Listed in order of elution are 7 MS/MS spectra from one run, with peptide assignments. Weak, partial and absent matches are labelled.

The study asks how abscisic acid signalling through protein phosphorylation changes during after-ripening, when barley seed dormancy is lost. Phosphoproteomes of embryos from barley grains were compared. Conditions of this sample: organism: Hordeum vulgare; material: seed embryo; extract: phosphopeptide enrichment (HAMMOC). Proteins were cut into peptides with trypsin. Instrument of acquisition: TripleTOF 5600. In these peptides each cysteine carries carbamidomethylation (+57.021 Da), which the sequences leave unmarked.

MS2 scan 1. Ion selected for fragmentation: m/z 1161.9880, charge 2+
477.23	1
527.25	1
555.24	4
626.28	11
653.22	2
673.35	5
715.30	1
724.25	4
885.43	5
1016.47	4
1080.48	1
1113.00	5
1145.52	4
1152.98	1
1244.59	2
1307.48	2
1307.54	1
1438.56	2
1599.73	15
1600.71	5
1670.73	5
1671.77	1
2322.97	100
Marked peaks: precursor+ (2322.97); y14+ (1599.73); b7-H3PO4+ (626.28); y8+ (885.43); y6+ (673.35); y15+ (1670.73); precursor-H3PO4++ (1113.00); b7+ (724.25); b6-H3PO4+ (555.24); y9+ (1016.47); y10+ (1145.52); b6+ (653.22); y11+ (1244.59); b13+ (1438.56); y4+ (477.23); b11-H3PO4+ (1080.48); int PEEVEM (715.30); precursor-H2O++ (1152.98); int PVSEN (527.25)
Possible identities:
1. AAES[+79.9663]DVAPEEVEMPDPVSENK	probable
Mass error: +0.2 ppm
Intensity explained: 95%
Bonds covered: 8 of 20
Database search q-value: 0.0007
Neutral mass: 2321.961 Da

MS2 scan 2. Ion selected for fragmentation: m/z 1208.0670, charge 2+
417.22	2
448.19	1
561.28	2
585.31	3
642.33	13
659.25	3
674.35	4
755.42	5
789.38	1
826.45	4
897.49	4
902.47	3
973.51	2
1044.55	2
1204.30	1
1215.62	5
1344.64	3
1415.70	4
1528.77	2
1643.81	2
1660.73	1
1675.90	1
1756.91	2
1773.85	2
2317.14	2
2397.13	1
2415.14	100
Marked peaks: precursor+ (2415.14); y8+ (642.33); y9+ (755.42); y14+ (1215.62); y16+ (1415.70); y10+ (826.45); y11+ (897.49); b6-H3PO4+ (674.35); y15+ (1344.64); y7+ (585.31); b8-H3PO4+ (902.47); b5+ (659.25); y17+ (1528.77); y18+ (1643.81); b9-H3PO4+ (973.51); y12+ (1044.55); y19+ (1756.91); y5+ (417.22); b7-H3PO4+ (789.38); b15+ (1660.73); b4-H3PO4+ (448.19)
Possible identities:
1. S[+79.9663]YTNLLDLAEGNFAALGPAGGGAR	favoured
2. SYT[+79.9663]NLLDLAEGNFAALGPAGGGAR	outside chance
Neutral mass: 2414.119 Da

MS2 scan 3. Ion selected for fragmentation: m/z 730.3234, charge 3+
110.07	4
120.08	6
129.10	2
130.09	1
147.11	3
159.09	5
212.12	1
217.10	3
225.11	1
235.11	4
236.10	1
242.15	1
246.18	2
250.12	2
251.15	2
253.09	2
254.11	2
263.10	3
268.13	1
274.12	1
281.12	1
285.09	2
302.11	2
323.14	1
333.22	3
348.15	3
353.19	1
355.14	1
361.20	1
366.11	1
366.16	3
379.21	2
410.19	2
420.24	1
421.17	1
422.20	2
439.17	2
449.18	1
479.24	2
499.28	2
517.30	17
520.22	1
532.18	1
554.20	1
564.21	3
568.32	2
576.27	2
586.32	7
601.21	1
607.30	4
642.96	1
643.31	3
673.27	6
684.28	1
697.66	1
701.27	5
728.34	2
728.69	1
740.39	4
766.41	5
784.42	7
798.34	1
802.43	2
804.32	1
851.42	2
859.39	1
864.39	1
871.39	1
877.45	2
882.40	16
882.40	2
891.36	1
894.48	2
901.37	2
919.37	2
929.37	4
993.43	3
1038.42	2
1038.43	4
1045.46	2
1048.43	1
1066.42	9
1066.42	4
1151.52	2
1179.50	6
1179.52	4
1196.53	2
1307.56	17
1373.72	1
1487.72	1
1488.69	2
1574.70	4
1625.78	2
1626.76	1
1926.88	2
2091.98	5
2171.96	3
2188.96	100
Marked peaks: precursor+ (2188.96); b10+ (1307.56); y5+ (517.30); y8+ (882.40); b8+ (1066.42); y8-H3PO4+ (784.42); y6-H3PO4+ (586.32); Imm-F (120.08); a5+ (673.27); b9+ (1179.50); b5+ (701.27); Imm-W (159.09); b7+ (929.37); Imm-H (110.07); int PMHLQ (607.30); b13-H3PO4+ (1574.70); b2+ (263.10); y3+ (333.22); b4+ (564.21); int HPM (366.16); y1+ (147.11); y9-NH3+ (993.43); int WDH (439.17); y16+ (1926.88); y13+ (1488.69); y1-H2O+ (129.10); y2+ (246.18); a8+ (1038.42); int HLQ (379.21); y5-H2O+ (499.28); int PMHL (479.24); y8-H2O+ (864.39); b3+ (449.18); y1-NH3+ (130.09); precursor-H3PO4+++ (697.66); b8-H2O+ (1048.43); y6+ (684.28); y4+ (420.24); int PTS[+79.9663] (366.11)
Possible identities:
1. FDWDHPMHLQPTS[+79.9663]PSSVK	secure
Mass error: +1.6 ppm
Intensity explained: 69%
Bonds covered: 14 of 17
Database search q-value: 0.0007
Neutral mass: 2187.948 Da

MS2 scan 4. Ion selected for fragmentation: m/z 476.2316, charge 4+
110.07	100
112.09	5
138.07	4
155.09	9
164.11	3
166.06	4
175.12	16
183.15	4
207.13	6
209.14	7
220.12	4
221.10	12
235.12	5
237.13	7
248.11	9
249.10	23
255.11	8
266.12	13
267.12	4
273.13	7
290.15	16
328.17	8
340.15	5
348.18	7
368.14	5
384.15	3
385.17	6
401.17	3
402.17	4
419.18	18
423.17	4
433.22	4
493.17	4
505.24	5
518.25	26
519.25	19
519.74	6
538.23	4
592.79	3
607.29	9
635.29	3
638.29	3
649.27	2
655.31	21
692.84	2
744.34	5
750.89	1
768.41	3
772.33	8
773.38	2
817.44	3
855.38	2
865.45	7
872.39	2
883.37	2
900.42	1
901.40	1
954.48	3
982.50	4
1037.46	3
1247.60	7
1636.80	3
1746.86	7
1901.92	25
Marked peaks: Imm-H (110.07); y4+ (518.25); precursor+ (1901.92); b2-NH3+ (249.10); y5+ (655.31); y3+ (419.18); y2+ (290.15); y1+ (175.12); b2+ (266.12); b2-H2O+ (248.11); y5++ (328.17); y14-H2O+ (1746.86); b10+ (1247.60); y7+ (865.45); int PH-CO (207.13); b3-H2O+ (385.17); int PH (235.12); Imm-R-NH3 (112.09); y7++ (433.22); y3-H2O+ (401.17); b8+ (1037.46); y13+ (1636.80); y6+ (768.41); y5-NH3+ (638.29); b7-NH3+ (883.37); b11++ (692.84); b14-H2O++ (855.38); b7+ (900.42)
Possible identities:
1. HQHEDRPHPLHVEDR	secure
Mass error: -3.6 ppm
Intensity explained: 65%
Bonds covered: 9 of 14
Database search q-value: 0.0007
Neutral mass: 1900.897 Da

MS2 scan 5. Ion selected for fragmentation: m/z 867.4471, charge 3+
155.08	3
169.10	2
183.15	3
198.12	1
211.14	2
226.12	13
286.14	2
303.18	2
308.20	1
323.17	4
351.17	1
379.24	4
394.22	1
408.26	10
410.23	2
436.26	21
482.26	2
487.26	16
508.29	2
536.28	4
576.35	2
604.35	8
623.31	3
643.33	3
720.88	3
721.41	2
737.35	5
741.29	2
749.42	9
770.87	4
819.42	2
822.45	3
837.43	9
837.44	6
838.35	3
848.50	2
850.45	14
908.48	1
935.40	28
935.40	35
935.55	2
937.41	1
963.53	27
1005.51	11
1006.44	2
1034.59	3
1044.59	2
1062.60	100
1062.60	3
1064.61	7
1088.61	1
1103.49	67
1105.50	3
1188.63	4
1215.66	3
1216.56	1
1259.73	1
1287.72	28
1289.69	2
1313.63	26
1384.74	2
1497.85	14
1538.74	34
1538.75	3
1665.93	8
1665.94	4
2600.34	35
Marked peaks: b11+ (1062.60); y10+ (1103.49); precursor+ (2600.34); y15+ (1538.74); y8+ (935.40); b14+ (1287.72); b10+ (963.53); y12+ (1313.63); int PGAPL (436.26); y4+ (487.26); b9+ (850.45); b16+ (1497.85); int PGA (226.12); y10-H3PO4+ (1005.51); b16++ (749.42); y8-H3PO4+ (837.43); b18+ (1665.93); b8+ (737.35); b5+ (536.28); int PGAP (323.17); int APLP (379.24); y12-H3PO4+ (1215.66); b6+ (623.31); y7+ (838.35); y15-H3PO4++ (720.88); a9+ (822.45); a11+ (1034.59); int PG (155.08); y16++ (819.42); b11-H2O+ (1044.59); b15+ (1384.74); y9+ (1006.44); y6+ (741.29); b10++ (482.26); b3+ (286.14); int AP (169.10); y2+ (303.18); int PLP (308.20); y11+ (1216.56)
Possible identities:
1. VDALHSGGILVPGAPLPAPPSS[+79.9663]PSQR	favoured
2. VDALHSGGILVPGAPLPAPPS[+79.9663]SPSQR	outside chance
Neutral mass: 2599.319 Da

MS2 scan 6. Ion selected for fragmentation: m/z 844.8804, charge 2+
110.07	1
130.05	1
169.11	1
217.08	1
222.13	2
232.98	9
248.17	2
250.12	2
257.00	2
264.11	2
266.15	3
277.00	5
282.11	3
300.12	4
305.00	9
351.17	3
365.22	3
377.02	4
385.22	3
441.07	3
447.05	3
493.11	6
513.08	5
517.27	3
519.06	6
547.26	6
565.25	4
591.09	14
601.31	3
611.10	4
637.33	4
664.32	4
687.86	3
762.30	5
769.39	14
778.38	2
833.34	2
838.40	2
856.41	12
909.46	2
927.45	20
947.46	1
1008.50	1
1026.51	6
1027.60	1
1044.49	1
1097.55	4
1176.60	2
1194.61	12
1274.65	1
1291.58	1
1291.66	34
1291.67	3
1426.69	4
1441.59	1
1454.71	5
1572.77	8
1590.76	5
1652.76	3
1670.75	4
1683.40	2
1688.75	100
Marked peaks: precursor+ (1688.75); y9+ (927.45); y7+ (769.39); y12+ (1194.61); y8+ (856.41); y10+ (1026.51); b7+ (762.30); b7-H3PO4+ (664.32); y11+ (1097.55); y13-H2O++ (637.33); b3-H3PO4+ (300.12); b6-H3PO4+ (565.25); y3+ (385.22); y13+ (1291.67); int PPAV (365.22); int PPA (266.15); y14-H3PO4++ (687.86); y8-H2O+ (838.40); y12-H2O+ (1176.60); b8+ (833.34); y10-H2O+ (1008.50); Imm-H (110.07); b2+ (217.08); b14+ (1441.59); b1+ (130.05); y13-NH3+ (1274.65)
Possible identities:
1. [+42.0106]-SST[+79.9663]PPAVASPASEHTK	probable
Mass error: +0.5 ppm
Intensity explained: 56%
Bonds covered: 11 of 15
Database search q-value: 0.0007
Neutral mass: 1687.746 Da

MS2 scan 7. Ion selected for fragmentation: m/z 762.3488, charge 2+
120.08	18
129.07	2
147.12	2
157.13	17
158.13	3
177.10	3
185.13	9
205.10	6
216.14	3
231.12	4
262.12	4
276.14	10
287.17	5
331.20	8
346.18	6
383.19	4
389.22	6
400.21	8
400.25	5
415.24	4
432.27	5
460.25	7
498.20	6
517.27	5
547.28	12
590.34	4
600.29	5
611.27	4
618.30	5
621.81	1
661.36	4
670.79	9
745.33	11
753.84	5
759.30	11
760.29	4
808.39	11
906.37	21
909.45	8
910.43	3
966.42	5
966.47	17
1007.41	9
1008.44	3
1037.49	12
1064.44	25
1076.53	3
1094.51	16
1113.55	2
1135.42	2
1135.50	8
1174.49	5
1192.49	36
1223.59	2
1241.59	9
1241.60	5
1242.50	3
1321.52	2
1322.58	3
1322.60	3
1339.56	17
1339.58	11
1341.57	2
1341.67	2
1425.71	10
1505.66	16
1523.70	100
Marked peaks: y11+ (1192.49); y9+ (1064.44); y7+ (906.37); Imm-F (120.08); a2+ (157.13); y9-H3PO4+ (966.47); y11-H3PO4+ (1094.51); y10-H3PO4+ (1037.49); y7-H3PO4+ (808.39); y6+ (759.30); y12+ (1339.58); y8+ (1007.41); y10+ (1135.50); y8-H3PO4+ (909.45); y3+ (331.20); b5+ (460.25); y4+ (498.20); b4+ (389.22); precursor-NH3++ (753.84); y12-H3PO4+ (1241.60); b6+ (517.27); y11-H2O+ (1174.49); int FN (262.12); y2-H2O+ (216.14); int GA (129.07); y1+ (147.12)
Possible identities:
1. AIFGAGTFNFS[+79.9663]PSK	probable
Mass error: -1.8 ppm
Intensity explained: 47%
Bonds covered: 10 of 13
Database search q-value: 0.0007
Neutral mass: 1522.683 Da